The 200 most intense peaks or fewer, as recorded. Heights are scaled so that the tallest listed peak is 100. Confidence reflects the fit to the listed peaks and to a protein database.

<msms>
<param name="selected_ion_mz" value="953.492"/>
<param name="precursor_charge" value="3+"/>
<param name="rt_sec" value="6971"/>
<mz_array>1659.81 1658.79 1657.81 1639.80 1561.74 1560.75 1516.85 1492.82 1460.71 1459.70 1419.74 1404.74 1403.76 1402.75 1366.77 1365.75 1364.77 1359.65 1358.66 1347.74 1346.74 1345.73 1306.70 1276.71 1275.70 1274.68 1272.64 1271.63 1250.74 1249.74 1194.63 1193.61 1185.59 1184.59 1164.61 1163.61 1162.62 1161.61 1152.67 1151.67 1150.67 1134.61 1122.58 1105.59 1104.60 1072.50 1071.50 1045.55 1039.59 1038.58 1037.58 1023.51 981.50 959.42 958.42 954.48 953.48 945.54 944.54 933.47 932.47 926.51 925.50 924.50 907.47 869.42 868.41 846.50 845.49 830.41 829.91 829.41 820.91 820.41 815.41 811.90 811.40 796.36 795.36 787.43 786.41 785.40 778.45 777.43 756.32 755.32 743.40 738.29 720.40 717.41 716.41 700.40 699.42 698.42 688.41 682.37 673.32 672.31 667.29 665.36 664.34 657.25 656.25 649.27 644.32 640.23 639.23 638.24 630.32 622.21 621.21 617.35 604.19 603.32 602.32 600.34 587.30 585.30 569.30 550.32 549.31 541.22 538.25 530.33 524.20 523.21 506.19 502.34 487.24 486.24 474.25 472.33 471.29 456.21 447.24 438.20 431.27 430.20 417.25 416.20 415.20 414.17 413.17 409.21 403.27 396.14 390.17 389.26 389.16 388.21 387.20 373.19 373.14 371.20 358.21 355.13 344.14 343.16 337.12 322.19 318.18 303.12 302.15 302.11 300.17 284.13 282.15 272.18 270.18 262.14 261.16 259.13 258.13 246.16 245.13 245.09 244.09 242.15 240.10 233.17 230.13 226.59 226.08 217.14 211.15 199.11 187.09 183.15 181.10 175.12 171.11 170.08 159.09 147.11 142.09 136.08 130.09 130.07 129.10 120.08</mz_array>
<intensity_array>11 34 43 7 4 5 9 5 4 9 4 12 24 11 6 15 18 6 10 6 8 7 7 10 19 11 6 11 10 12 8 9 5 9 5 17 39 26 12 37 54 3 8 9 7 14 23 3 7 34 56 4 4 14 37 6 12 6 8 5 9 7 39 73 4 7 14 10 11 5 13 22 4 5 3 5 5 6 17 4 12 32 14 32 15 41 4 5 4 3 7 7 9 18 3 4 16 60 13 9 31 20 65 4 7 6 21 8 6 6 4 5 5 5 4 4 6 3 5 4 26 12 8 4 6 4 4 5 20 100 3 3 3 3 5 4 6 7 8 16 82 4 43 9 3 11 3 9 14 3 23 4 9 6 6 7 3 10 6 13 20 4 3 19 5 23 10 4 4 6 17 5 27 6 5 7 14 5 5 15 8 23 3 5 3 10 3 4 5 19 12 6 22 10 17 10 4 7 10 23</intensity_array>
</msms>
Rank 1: FN(-17.03)GLAWLFLGVPTTSSLLYQEEFDK
P(correct): 70%
Also possible: something else, 30%
Neutral mass: 2857.454 Da
Peaks accounted for: 120.08 imm. F, 129.10 y1-H2O+, 130.09 y1-NH3+, 136.08 imm. Y, 147.11 y1+, 159.09 imm. W, 242.15 internal-GLA, 262.14 y2+, 270.18 internal-LGV, 302.11 b3+, 303.12 b3+ M+1, 318.18 internal-FLG, 387.20 a4+, 388.21 a4+ M+1, 409.21 y3+, 415.20 b4+, 416.20 b4+ M+1, 417.25 internal-FLGV, 431.27 internal-LFLG, 447.24 internal-WLF, 486.24 b5+, 487.24 b5+ M+1, 538.25 y4+, 587.30 internal-PTTSSL, 644.32 a6+, 667.29 y5+, 672.31 b6+, 673.32 b6+ M+1, 785.40 b7+, 786.41 b7+ M+1, 795.36 y6+, 796.36 y6+ M+1, 820.41 y14-H2O++, 820.91 y14-H2O++ M+1, 829.41 y14++, 829.91 y14++ M+1, 830.41 y14++ M+2, 932.47 b8+, 933.47 b8+ M+1, 953.48 prec+++, 958.42 y7+, 959.42 y7+ M+1, 1045.55 b9+, 1071.50 y8+, 1072.50 y8+ M+1, 1184.59 y9+, 1185.59 y9+ M+1, 1271.63 y10+, 1272.64 y10+ M+1, 1358.66 y11+, 1459.70 y12+, 1460.71 y12+ M+1, 1560.75 y13+, 1561.74 y13+ M+1, 1639.80 y14-H2O+, 1657.81 y14+

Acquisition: This one is from Arabidopsis thaliana. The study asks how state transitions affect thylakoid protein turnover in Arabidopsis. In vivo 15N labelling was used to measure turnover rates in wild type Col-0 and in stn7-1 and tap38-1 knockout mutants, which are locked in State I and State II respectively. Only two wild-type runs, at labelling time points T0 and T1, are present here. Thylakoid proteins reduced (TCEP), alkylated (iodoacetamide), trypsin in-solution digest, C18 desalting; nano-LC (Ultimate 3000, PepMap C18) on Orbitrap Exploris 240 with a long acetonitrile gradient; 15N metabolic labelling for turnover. Experimental condition: strain: Col-0; genotype: wild type; treatment: 15N metabolic labelling. Enzymatic digestion was performed using trypsin. The spectra come from Orbitrap Exploris 240, and fragmentation was by HCD.